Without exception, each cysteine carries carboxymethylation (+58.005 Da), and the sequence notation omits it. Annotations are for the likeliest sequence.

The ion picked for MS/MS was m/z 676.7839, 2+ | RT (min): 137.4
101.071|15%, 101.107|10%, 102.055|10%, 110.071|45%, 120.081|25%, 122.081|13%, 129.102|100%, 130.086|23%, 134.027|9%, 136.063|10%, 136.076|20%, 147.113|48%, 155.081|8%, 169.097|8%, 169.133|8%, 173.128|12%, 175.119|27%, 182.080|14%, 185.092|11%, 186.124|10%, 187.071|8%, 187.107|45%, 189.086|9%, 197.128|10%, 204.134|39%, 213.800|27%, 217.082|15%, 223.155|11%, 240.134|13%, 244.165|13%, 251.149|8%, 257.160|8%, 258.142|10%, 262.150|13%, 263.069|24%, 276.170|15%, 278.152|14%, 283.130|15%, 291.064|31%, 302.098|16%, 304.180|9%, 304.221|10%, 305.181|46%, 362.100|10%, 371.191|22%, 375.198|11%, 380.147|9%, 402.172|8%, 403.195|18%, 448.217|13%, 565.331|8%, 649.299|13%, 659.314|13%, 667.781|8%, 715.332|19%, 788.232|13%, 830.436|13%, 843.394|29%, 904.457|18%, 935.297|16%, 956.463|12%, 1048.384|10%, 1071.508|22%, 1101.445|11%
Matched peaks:
- 147.113: y1+ +K
- 204.134: y2+ +G
- 305.181: y3+ +T
- 565.331: y5+ +FI
- 291.064: b2+ +CE
- 362.100: b3+ +A
- 788.232: b6+ +CHQ
- 935.297: b7+ +F
- 1048.384: b8+ +I
- 129.102: y1-H2O+
- 130.086: y1-NH3+
- 186.124: y2-H2O+
- 187.107: y2-NH3+
- 134.027: a1+
- 263.069: a2+
- 667.781: p-H2O++
- 101.071: immonium Q
- 101.107: immonium K
- 102.055: immonium E
- 110.071: immonium H
- 120.081: immonium F
Best hit: CEACHQFITGK (prob. 99%)
Calculated monoisotopic mass: 1351.5537 Da | Explained intensity: 48% | Bonds covered: 7 of 10

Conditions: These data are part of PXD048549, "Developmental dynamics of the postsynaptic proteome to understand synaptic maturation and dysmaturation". Organisms in this study: Callithrix jacchus and Mus musculus. The sample: health: normal; time: adult; extract: postsynaptic density fraction. Protein cleavage by trypsin. Recorded with HCD fragmentation (instrument: Q Exactive HF-X).